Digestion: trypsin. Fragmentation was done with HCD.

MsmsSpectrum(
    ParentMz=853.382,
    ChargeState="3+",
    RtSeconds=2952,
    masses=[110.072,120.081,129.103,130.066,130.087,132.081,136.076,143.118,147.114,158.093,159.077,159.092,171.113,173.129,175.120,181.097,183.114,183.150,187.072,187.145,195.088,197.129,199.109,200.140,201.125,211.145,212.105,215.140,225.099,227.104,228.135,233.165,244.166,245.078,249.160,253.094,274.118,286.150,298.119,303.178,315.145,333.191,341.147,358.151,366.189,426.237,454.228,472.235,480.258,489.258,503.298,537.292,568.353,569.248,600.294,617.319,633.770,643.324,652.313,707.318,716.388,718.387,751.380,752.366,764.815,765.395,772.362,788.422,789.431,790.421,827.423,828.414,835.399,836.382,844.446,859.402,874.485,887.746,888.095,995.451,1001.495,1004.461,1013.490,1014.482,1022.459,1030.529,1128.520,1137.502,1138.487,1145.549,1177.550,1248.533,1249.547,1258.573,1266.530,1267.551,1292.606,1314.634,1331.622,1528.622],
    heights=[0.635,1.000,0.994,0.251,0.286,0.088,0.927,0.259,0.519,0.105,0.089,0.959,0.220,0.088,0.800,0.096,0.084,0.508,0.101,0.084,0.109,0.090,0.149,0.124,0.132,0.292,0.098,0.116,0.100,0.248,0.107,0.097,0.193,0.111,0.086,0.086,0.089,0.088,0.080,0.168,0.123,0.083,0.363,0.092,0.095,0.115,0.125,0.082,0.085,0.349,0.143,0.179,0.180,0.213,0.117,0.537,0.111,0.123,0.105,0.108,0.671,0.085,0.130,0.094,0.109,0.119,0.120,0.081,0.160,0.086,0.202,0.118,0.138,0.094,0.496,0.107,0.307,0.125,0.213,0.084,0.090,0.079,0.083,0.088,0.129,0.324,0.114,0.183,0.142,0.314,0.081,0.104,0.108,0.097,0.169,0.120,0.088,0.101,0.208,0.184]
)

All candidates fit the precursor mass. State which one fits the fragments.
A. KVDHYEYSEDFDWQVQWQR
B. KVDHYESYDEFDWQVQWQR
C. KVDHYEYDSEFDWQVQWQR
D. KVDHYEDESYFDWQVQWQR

Option B. b and y ions matched: 17 for A, 20 for B, 18 for C and 17 for D.

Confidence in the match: 0.99
Assignments: 110.07 [imm. H]; 120.08 [imm. F]; 136.08 [imm. Y]; 158.09 [y1-NH3]; 159.09 [imm. W]; 175.12 [y1]; 200.14 [int QV-CO]; 211.15 [b2-NH3]; 225.10 [int DH-CO]; 228.14 [int QV]; 245.08 [int DE]; 253.09 [int DH]; 286.15 [y2-NH3]; 303.18 [y2]; 315.15 [int WQ]; 472.24 [y3-NH3]; 480.26 [b4]; 489.26 [y3]; 569.25 [b9++]; 600.29 [y4-NH3]; 617.32 [y4]; 633.77 [b10++]; 643.32 [b5]; 716.39 [y5]; 764.82 [b12++]; 772.36 [b6]; 827.42 [y6-NH3]; 844.45 [y6]; 859.40 [b7]; 1004.46 [b8-H2O]; 1013.49 [y7-NH3]; 1022.46 [b8]; 1030.53 [y7]; 1128.52 [y8-NH3]; 1137.50 [b9]; 1145.55 [y8]; 1248.53 [b10-H2O]; 1266.53 [b10]; 1292.61 [y9]; 1528.62 [b12]